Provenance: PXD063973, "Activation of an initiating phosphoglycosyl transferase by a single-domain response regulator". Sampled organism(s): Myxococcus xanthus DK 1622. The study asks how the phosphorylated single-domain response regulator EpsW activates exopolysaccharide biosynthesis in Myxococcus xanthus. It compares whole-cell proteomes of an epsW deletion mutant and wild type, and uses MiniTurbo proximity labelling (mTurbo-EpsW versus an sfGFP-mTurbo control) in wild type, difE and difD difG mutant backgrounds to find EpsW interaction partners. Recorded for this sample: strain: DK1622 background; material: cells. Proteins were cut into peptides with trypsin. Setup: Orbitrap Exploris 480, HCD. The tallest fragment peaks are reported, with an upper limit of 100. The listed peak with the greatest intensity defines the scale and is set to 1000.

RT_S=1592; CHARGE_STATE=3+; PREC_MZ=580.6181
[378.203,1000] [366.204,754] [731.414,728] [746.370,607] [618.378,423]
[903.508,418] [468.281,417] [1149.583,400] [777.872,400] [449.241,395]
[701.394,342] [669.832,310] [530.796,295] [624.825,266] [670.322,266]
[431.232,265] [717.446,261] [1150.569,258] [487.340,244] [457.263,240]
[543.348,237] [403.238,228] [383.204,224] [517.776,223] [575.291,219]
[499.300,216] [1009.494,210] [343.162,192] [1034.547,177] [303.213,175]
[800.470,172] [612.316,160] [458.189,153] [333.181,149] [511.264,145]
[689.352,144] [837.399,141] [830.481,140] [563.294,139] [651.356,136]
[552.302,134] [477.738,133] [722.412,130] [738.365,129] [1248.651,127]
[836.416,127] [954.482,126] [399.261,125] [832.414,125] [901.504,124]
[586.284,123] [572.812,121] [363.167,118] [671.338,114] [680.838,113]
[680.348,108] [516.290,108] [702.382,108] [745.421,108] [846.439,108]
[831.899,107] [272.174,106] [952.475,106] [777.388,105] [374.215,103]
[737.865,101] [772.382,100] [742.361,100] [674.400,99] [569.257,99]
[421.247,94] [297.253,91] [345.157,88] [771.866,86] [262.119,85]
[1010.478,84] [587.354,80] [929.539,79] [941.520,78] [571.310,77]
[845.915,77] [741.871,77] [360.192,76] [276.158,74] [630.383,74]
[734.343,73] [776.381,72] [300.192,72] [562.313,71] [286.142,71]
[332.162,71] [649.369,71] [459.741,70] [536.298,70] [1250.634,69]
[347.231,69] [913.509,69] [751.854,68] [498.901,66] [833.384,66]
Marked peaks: y2 at 303.213, y4 at 487.340, y5 at 618.378, y6 at 717.446, y8 at 903.508, y9 at 1034.547, y9^2 at 517.776, y10 at 1149.583, y10^2 at 575.291, y11 at 1248.651, y11^2 at 624.825, y12^2 at 689.352, y13^2 at 746.370, b3 at 363.167, y12-18^2 at 680.348, y12-17^2 at 680.838, y13-17^2 at 737.865, b3-18 at 345.157, int. GEV at 286.142, int. NEV at 343.162, int. NEVD at 458.189, y13-17^2+i at 738.365
Ranked matches: {"TFNEVDMGEVMALRK": "99%"}
Formula: C74H122N20O24S2
Monoisotopic mass: 1738.8382 Da
Precursor mass error: -3.3 ppm
Share of listed intensity explained: 27%
Protein match: Dihydrolipoyllysine-residue succinyltransferase component of 2-oxoglutarate dehydrogenase complex (sucB, Q1CZK2)
Residues: 197-211
Organism: Myxococcus xanthus
Observed mass: 1738.832 Da
Order taken from the database: T1-F2, G8-E9, A12-L13, R14-K15